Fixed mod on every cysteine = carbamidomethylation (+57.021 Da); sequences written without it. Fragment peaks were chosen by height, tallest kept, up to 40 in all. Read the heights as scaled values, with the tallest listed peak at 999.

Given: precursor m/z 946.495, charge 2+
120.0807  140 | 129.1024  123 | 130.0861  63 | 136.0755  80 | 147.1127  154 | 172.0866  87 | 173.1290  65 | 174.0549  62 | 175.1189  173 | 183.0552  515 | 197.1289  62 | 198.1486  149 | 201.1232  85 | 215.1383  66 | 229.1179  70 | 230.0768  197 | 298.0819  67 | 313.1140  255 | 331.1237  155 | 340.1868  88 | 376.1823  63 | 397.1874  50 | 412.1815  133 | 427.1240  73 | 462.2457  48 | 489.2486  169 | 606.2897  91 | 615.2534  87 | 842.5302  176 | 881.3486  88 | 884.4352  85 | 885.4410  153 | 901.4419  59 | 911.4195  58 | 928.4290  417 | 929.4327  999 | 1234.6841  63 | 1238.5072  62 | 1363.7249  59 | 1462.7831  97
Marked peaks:
y1	147.11
y8	842.53
y11	1234.68
y12	1363.72
y13	1462.78
b2	230.08
b3	331.12
y1-H2O	129.10
y1-NH3	130.09
b3-H2O	313.11
b4-H2O	412.18
VEF internal	376.18
immonium F	120.08
Call: DNTVVEFNMPALTSLLK
Estimated confidence: highly likely, 90%
Other contenders: none found
Modified residues: none
Chemical formula: C84H138N20O27S
Bonds covered: 7 of 16
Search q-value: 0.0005
Precursor neutral mass: 1890.975 Da
Residues the ladder does not order: D1-N2, F7-M9, P10-L16

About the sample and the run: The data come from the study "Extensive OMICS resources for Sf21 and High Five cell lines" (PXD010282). The study covers Spodoptera frugiperda and Trichoplusia ni. The sample: strain: Sf21; material: cells; extract: tryptic peptides, high pH reversed-phase prefractionated; method: MaxQuant Andromeda peak list, HCD FTMS. The enzyme used for digestion was trypsin. Fragments with a clear isotope pattern were recalculated as singly charged ions.